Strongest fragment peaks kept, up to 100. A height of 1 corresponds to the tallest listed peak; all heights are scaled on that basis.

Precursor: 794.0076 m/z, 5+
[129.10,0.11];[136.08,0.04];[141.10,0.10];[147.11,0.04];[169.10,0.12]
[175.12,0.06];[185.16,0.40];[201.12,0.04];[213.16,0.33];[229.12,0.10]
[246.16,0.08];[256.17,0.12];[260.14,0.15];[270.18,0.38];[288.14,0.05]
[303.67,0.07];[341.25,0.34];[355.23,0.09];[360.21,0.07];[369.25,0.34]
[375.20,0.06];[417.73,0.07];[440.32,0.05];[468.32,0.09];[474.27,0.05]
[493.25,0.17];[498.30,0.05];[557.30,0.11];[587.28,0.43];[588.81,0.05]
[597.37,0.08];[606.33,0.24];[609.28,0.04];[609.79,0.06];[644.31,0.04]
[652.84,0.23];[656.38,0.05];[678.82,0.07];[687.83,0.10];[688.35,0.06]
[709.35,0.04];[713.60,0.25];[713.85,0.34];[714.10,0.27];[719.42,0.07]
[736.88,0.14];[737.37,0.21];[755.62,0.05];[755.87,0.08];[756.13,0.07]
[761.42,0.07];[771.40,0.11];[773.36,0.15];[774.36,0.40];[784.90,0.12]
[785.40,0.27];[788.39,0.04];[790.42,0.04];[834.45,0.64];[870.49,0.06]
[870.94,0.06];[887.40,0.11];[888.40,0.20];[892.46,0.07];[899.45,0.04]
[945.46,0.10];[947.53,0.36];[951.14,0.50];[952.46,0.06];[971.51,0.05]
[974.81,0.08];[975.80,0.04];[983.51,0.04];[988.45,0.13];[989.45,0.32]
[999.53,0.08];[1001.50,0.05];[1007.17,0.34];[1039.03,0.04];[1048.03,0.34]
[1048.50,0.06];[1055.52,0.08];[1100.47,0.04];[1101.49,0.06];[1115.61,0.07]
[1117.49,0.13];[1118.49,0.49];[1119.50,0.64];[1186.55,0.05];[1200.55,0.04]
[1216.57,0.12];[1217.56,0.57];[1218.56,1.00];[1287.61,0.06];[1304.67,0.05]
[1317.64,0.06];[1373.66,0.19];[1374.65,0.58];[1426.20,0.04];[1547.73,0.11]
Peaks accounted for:
y1 +K: 147.11
y7: 761.42
y8 +M: 892.46
y9 +Y: 1055.52
y10 +M: 1186.55
y11 +T: 1287.61
y11(2+): 644.31
y13 +PY: 1547.73
y13(2+): 774.36
y25(2+): 1426.20
y25(3+): 951.14
y26(3+) +A: 974.81
y27(3+) +P: 1007.17
b4: 493.25
b5 +L: 606.33
b5(2+): 303.67
b6 +L: 719.42
b6(2+): 360.21
b7 +D: 834.45
b7(2+): 417.73
b8 +L: 947.53
b8(2+): 474.27
b10 +PA: 1115.61
y1-H2O: 129.10
y2-NH3: 201.12
y6-H2O: 656.38
p-H2O(5+): 790.42
int(QLL): 355.23
imm. Y: 136.08
Suggested sequence: HLNQLLDLPAPGGTHRIEVTQQPYTMYMSQKEAAK, probability 0.90
Modifications: none | Molecular formula: C174H277N49O53S2 | Calculated mass: 3964.9928 Da | Mass error: +2.2 ppm | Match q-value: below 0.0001 | Protein: Trypsin-like protein serine protease typically periplasmic contain C-terminal PDZ domain-like protein (Amuc_0670, B2UPX2) | Order not fixed by the main ion series: H1-Q4, P11-Q22, P23-Y24, S29-A34
Probable second peptide in the scan: IVGVVETNWPDEAR (2+, m/z 792.90): y1 175.12, b2 213.16, y2 246.16, b3 270.18, b4 369.25, y3 375.20, b5 468.32, y5 587.28, y6 773.36, y7 887.40, y8 988.45, y9 1117.49

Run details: Species sampled: Akkermansia muciniphila ATCC BAA-835. Recorded for this sample: strain: MucT (ATCC BAA-835); material: cells; medium: basal medium; treatment: vehicle control; time: 21 h. Protein cleavage by trypsin. Measured on Orbitrap Exploris 480 (HCD).